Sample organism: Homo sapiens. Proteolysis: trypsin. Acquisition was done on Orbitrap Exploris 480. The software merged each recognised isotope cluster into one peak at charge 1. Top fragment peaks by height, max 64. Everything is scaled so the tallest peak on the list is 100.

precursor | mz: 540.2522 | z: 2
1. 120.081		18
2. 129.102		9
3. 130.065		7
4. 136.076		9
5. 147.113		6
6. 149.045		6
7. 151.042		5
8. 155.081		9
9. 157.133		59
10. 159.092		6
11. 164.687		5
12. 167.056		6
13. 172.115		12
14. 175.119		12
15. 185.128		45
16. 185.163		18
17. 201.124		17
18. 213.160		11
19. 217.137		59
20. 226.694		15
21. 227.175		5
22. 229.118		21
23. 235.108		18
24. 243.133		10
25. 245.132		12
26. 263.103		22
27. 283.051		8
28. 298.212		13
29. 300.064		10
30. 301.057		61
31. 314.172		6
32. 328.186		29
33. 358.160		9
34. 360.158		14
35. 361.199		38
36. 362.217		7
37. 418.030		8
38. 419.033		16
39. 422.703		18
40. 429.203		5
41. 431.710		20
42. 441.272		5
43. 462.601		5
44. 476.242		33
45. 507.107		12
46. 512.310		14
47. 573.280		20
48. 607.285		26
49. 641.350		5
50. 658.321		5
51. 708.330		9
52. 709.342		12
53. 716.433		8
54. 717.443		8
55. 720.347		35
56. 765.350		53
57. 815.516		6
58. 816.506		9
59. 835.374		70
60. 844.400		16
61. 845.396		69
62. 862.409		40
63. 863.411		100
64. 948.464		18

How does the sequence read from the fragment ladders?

The neutral mass of the precursor (m/z 540.2522, 2+) is 1078.490 Da.

y series, reading in from the C-terminus, initial value water plus a proton (19.018):
y1 175.119: +156.101 = R
y2 361.199: +186.080 = W
y4 573.280: +212.081 = a gap (could be D + P, in either order)
y5 720.347: +147.067 = F
y6 835.374: +115.027 = D
y7 948.464: +113.090 = L/I
Gap between the last y ion and the whole peptide (MH+): 131.03 = M

Here is the b series, read from the N-terminus and starting from a proton (1.007):
b2 245.132: +244.125 = a gap (could be F + P, or L/I + M, in either order)
b3 360.158: +115.026 = D

The steps fix MLDF<212.081>WR, where a mass stands for residues that they leave open. Read L as L or I.

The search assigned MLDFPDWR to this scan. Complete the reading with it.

- PD: calculated 212.080, observed 212.081
Total: 1078.491 Da calculated, 1078.490 Da from the precursor.

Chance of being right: 99%
Peak annotations: 120.081: F immonium, 159.092: W immonium, 175.119: y(1), 217.137: a(2), 245.132: b(2), 360.158: b(3), 361.199: y(2), 573.280: y(4), 720.347: y(5), 835.374: y(6), 948.464: y(7)